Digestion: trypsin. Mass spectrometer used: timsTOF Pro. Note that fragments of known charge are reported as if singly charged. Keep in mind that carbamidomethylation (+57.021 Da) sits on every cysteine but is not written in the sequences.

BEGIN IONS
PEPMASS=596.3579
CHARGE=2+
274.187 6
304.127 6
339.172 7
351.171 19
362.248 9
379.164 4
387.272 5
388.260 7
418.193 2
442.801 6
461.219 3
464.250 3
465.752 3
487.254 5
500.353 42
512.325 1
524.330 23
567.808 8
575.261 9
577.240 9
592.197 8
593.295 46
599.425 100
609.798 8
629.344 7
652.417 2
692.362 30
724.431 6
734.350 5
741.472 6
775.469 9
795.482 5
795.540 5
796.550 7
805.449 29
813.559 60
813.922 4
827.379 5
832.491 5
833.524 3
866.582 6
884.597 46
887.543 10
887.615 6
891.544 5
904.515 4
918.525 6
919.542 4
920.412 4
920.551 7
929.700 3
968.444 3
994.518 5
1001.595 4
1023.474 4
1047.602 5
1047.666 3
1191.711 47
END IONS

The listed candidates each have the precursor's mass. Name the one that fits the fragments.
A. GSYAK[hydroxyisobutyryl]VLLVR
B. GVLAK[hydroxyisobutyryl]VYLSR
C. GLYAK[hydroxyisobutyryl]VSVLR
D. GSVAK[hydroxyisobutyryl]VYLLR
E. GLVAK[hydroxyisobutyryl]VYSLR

The answer is A. The number of matched b and y ions is 14 for A, 0 for B, 3 for C, 3 for D and 1 for E.

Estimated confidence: fairly high
Identified fragments: 599.425 (y5), 813.559 (y6), 1191.711 (precursor), 884.597 (y7), 593.295 (b5), 500.353 (y4), 692.362 (b6), 805.449 (b7), 524.330 (y8++), 442.801 (y7++), 918.525 (b8), 274.187 (y2), 387.272 (y3), 379.164 (b4), 1047.666 (y8)